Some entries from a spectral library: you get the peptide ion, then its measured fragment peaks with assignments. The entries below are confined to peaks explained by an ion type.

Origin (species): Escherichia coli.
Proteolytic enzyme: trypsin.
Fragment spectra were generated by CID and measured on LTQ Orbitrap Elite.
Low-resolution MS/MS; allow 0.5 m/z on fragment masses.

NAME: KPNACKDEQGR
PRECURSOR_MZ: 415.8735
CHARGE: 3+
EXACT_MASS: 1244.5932
559.57 [1.00] [y(10)²⁺]
174.96 [0.71] [y(1)]
360.10 [0.68] [y(3)]
489.13 [0.41] [y(4)]
604.23 [0.38] [y(5)]
232.05 [0.37] [y(2)]
514.14 [0.22] [b(5)]
225.98 [0.20] [b(2)]
158.02 [0.19] [y(1)-NH3]
605.18 [0.19] [y(5) isotope]
510.57 [0.15] [y(9)²⁺]
361.24 [0.14] [y(3) isotope]
208.01 [0.14] [b(2)-H2O]
453.52 [0.14] [y(8)²⁺]
642.32 [0.12] [b(6)]
490.19 [0.11] [y(4) isotope]
322.10 [0.10] [b(3)-H2O or b(6)²⁺]
379.01 [0.09] [b(7)²⁺]
342.12 [0.08] [y(3)-H2O]
$$$$
Chance of being right: 99%